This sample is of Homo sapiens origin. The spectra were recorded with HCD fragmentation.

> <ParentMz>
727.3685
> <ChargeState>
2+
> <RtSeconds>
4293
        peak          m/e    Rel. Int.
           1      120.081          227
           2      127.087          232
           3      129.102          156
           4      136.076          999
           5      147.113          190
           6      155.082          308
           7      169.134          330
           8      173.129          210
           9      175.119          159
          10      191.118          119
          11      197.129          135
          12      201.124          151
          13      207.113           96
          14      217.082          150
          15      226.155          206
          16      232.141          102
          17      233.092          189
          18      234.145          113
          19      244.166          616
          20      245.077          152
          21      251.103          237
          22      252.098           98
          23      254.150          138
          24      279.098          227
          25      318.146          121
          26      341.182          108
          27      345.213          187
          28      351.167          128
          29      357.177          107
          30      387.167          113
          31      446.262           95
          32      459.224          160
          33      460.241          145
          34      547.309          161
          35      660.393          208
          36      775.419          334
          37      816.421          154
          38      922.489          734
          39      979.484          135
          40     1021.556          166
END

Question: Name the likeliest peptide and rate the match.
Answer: YDGPVFDLTTTPK [fairly confident, 90%]

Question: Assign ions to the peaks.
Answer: F immonium (120.081); int. GP-CO (127.087); y1-H2O+ (129.102); Y immonium (136.076); y1+ (147.113); int. GP (155.082); int. PV-CO (169.134); int. PV (197.129); y2-H2O+ (226.155); y2+ (244.166); a2+ (251.103); int. GPV (254.150); b2+ (279.098); y3+ (345.213); y4+ (446.262); int. PVFD (459.224); y5+ (547.309); y6+ (660.393); y7+ (775.419); y8+ (922.489); y9+ (1021.556)

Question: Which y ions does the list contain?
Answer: y1, y2, y3, y4, y5, y6, y7, y8 and y9.

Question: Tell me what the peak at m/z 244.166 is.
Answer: Ion: y2+. m/z: 244.166. Corresponds to the last 2 residues (PK), charge 1+.